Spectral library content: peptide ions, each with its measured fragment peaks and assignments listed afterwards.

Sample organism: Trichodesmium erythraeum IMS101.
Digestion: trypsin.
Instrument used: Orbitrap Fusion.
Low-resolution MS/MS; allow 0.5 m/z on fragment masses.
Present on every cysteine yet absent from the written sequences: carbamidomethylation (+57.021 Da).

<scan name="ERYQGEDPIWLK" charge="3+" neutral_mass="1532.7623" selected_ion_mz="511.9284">
<MZ>129.06 130.15 136.08 147.06 159.06 173.06 174.06 201.03 260.12 269.10 272.06 286.09 287.08 329.02 397.15 400.07 423.12 424.18 446.19 447.17 448.19 458.19 559.22 577.16 599.21 600.16 606.21 634.18 650.27 656.30 657.31 726.22 751.31 752.28 763.20 804.37 822.33 823.30 824.36 878.32</MZ>
<I>7 13 11 11 14 100 15 19 10 9 8 8 13 12 13 8 26 12 19 9 15 9 12 7 12 8 11 15 9 16 10 8 13 15 7 8 53 44 13 10</I>
<ion>"y1-H2O" "" "immonium Y" "y1" "immonium W" "" "" "" "y2" "b2-NH3" "" "b2" "" "" "" "" "" "" "y3" "" "" "" "y4 or b4-H2O" "b4" "" "" "a5" "b5" "" "y5" "" "" "" "" "b6" "" "" "" "" "b7"</ion>
</scan>
ID confidence: secure, 99%

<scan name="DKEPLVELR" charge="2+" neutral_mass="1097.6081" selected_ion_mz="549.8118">
<MZ>128.91 130.12 136.00 146.96 175.11 201.04 221.01 226.11 244.07 286.14 288.14 327.07 345.06 347.12 355.12 373.14 391.95 397.97 408.89 417.18 439.14 441.02 443.99 449.54 456.00 515.25 516.21 547.31 552.15 563.19 629.28 726.33 726.87 727.34 741.32 742.31 790.28 837.38 855.43 856.41</MZ>
<I>22 8 11 5 10 8 9 16 16 9 17 6 7 5 12 20 5 6 6 6 10 5 6 5 7 9 6 6 6 5 7 100 6 36 8 7 6 8 20 6</I>
<ion>"" "" "" "" "y1" "" "" "b2-H2O" "b2" "" "y2" "" "a3" "" "b3-H2O" "b3" "" "" "" "y3" "" "" "" "" "" "" "" "" "" "" "y5" "y6" "" "" "" "" "" "y7-H2O" "y7" "y7 isotope"</ion>
</scan>
ID confidence: secure, 99%

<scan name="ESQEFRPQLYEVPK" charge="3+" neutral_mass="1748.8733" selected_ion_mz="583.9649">
<MZ>126.54 129.01 130.12 136.05 147.03 159.02 171.05 198.13 199.08 226.04 241.02 244.09 309.05 327.03 343.11 439.08 450.18 502.16 517.16 520.32 544.09 566.27 587.22 638.81 703.20 703.78 731.36 758.74 759.34 934.36 935.34 1033.42 1034.47 1063.39 1064.39 1134.46 1162.49 1174.47 1191.61 1192.47</MZ>
<I>14 29 13 26 27 12 12 12 16 28 13 100 24 12 19 13 14 13 12 15 18 12 18 30 18 27 18 15 14 18 15 20 14 27 12 12 12 15 13 14</I>
<ion>"" "y1-H2O" "" "immonium Y" "y1" "" "" "" "b2-H2O" "y2-H2O" "" "y2" "" "b3-H2O" "y3" "y7^2" "" "b8^2" "" "" "" "" "" "y10^2" "" "y11^2" "y6-NH3" "" "b6-H2O" "" "" "" "" "" "" "" "" "" "" ""</ion>
</scan>
ID confidence: secure, 99%

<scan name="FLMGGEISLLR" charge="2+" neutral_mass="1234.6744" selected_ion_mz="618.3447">
<MZ>136.03 158.96 173.08 175.06 183.04 199.07 201.07 233.09 261.13 347.16 355.98 388.07 425.08 444.15 445.03 445.99 451.80 471.19 498.37 506.76 512.47 535.15 557.20 558.23 561.12 566.24 580.13 592.87 601.25 702.56 730.27 752.25 787.41 788.32 844.37 845.41 975.38 976.40 977.45 1014.37</MZ>
<I>25 19 15 22 14 14 12 61 25 16 13 12 16 24 13 18 11 11 15 11 11 14 13 16 18 12 16 11 28 22 14 18 18 13 73 25 100 32 11 11</I>
<ion>"" "" "" "y1" "" "" "" "a2" "b2" "" "" "" "" "" "" "" "" "y4-NH3" "" "" "" "" "" "" "" "" "" "" "y5" "" "y6 or b7-H2O" "" "y7" "" "y8" "y8 isotope" "y9" "y9 isotope" "" ""</ion>
</scan>
ID confidence: secure, 99%

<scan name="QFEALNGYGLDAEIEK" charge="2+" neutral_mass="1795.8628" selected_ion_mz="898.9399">
<MZ>230.06 231.08 248.10 258.09 258.96 276.04 388.10 389.16 405.16 412.06 433.21 452.03 458.09 459.12 517.97 571.08 589.28 704.16 710.26 715.95 743.25 751.82 766.94 767.34 804.75 816.09 818.52 827.78 837.34 840.54 849.84 874.45 875.06 875.40 942.04 961.99 974.34 1037.35 1094.41 1209.28</MZ>
<I>31 100 28 42 32 24 37 44 20 19 21 19 20 26 19 19 24 30 22 19 23 24 34 34 32 47 21 23 19 19 25 25 31 26 25 27 23 27 45 21</I>
<ion>"" "" "a2" "b2-H2O or y2-H2O" "" "y2 or b2" "b3-NH3" "y3" "b3" "" "" "" "b4-H2O" "b4-NH3" "y4" "b5-H2O or y5-H2O" "y5 or b5" "y6" "" "" "b7-NH3" "" "" "" "" "" "" "" "" "" "" "y8" "" "" "" "" "" "y9" "y10" ""</ion>
</scan>
ID confidence: secure, 99%